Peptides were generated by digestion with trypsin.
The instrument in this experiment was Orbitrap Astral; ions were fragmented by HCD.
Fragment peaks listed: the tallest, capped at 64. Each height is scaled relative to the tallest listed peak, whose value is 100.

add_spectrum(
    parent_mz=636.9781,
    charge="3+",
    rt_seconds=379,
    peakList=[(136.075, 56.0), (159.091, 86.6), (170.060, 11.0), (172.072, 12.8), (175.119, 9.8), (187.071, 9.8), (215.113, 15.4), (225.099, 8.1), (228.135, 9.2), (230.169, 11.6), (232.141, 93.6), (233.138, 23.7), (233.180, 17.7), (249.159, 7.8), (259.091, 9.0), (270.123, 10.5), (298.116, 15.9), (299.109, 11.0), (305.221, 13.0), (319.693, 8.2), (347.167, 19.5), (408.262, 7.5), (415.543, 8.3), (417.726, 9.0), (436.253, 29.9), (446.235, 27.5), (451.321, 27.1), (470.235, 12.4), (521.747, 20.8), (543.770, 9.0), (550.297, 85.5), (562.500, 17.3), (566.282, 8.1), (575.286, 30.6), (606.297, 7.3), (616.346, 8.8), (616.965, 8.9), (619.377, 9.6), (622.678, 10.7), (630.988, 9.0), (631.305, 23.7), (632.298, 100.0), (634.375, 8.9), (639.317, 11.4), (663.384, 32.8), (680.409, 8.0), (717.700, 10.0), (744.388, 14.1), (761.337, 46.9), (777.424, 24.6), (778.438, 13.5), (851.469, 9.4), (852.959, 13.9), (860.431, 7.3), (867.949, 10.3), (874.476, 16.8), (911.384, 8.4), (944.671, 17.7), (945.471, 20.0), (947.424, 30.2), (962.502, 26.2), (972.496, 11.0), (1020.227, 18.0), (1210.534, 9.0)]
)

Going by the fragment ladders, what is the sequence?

The precursor appears at m/z 636.9781 with charge 3+; its neutral mass is 1907.912 Da.

Starting from water plus a proton (19.018), the y series reads from the C-terminus:
y1 175.119: +156.101 = R
y2 232.141: +57.022 = G
y3 347.167: +115.026 = perhaps D
y4 446.235: +99.068 = V
y(n) 632.298: +186.063 = possibly W, or A + D, or E + G
y(n) 761.337: +129.039 = E
y(n) 947.424: +186.087 = W
Last y -> MH+ (whole peptide): 961.50 = a gap that this step does not resolve

The b-ion series, read from the N-terminus, with a start of 1.007 (one proton):
b1 436.253: +435.246 = M with the terminal +304.21
b2 550.297: +114.044 = N
b3 663.384: +113.087 = L/I
b4 777.424: +114.040 = N
b6 962.502: +185.078 = possibly A + N, or G + Q

Sequence with mass gaps: (tmtpro)-MNLN[gap 185.078]WE[gap 186.063]V[gap 115.026]GR. Any L could be I.

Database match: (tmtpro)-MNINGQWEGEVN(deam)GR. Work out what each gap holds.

185.078: GQ, 185.080 by calculation
186.063: GE, 186.064 by calculation
115.026: N(deam), 115.027 by calculation
Its calculated mass is 1907.912 Da, and the precursor gives 1907.912.

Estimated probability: 99%
What each peak is:
175.119: y1
232.141: y2
347.167: y3
446.235: y4
632.298: y6
761.337: y7
947.424: y8
436.253: b1
550.297: b2
663.384: b3
777.424: b4
962.502: b6
215.113: y2-NH3
945.471: b6-NH3
408.262: a1
631.305: precursor-NH3+++
172.072: NG internal
187.071: EG internal
228.135: NI internal
159.091: imm W